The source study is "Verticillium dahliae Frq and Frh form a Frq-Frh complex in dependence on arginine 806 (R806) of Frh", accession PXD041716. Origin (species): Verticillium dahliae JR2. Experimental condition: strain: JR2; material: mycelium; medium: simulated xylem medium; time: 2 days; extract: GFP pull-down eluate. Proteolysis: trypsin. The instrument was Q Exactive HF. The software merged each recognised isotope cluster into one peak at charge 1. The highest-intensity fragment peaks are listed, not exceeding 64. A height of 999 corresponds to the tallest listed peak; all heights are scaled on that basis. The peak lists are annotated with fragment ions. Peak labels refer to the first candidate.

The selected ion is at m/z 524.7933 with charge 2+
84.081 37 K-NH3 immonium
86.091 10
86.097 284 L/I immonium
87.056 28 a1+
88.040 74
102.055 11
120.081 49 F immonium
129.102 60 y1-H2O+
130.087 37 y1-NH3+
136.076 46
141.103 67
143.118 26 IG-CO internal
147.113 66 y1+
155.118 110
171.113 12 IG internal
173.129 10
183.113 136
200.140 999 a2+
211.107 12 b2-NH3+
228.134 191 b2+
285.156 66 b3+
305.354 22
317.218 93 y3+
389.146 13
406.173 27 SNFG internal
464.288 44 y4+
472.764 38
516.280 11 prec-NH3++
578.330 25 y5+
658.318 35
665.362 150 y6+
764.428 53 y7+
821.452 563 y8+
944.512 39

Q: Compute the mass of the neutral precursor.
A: A neutral mass of 1047.572 Da follows from (m/z − 1.00728) × 2.

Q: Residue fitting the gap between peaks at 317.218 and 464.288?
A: Between the peaks lies a gap of 147.070, matching phenylalanine (F), for which the residue mass is 147.068.

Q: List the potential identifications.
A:
#1 NIGVSNFGIK	0.99

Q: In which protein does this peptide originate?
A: Uncharacterized protein (VDGE_07799, A0A366PG03), residues 148 to 157 (not unique: other genes encoding it, 1).

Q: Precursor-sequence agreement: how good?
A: The calculated m/z equals 524.7929; accordingly, the error equals +0.7 ppm.

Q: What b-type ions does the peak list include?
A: b2 and b3.